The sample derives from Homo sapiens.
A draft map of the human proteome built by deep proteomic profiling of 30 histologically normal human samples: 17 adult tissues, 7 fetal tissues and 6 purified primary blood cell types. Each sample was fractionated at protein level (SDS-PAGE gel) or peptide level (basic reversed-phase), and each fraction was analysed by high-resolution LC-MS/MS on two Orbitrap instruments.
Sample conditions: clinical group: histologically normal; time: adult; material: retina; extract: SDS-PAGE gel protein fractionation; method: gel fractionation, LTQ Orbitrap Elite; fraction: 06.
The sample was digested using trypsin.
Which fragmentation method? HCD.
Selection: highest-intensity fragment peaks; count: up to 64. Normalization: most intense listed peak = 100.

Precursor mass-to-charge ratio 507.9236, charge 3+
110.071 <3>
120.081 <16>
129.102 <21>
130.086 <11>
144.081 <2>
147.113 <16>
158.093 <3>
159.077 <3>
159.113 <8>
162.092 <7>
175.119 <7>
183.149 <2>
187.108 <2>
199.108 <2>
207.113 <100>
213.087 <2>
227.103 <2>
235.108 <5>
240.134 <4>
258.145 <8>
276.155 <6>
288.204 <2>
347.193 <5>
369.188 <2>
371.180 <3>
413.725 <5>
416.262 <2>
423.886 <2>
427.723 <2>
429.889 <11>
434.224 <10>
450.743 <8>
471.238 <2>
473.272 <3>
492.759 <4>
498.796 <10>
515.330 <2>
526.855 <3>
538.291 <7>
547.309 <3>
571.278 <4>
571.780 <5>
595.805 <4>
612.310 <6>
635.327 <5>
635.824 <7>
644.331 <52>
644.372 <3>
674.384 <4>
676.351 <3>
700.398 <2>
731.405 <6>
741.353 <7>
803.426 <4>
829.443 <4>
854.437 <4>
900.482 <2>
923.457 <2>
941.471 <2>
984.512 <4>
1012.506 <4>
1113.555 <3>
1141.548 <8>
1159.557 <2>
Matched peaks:
147.113,y1
276.155,y2
347.193,y3
434.224,y4
547.309,y5
676.351,y6
538.291,y9++
595.805,y10++
644.331,y11++
429.889,y11+++
235.108,b2
129.102,y1-H2O
130.086,y1-NH3
258.145,y2-H2O
635.327,y11-H2O++
635.824,y11-NH3++
207.113,a2
159.077,SA internal
213.087,PD internal
369.188,PDR internal
612.310,PDRKD internal
741.353,PDRKDE internal
120.081,imm(F)
Best hit: SFPDRKDEISAEK
Certainty: near certain, 99%
Mods: none | Precursor mass error: +1.2 ppm | Intensity explained: 66% | Source protein: Interphotoreceptor matrix proteoglycan 1 (IMPG1, Q17R60) | Protein positions: 162-174 | Species: Homo sapiens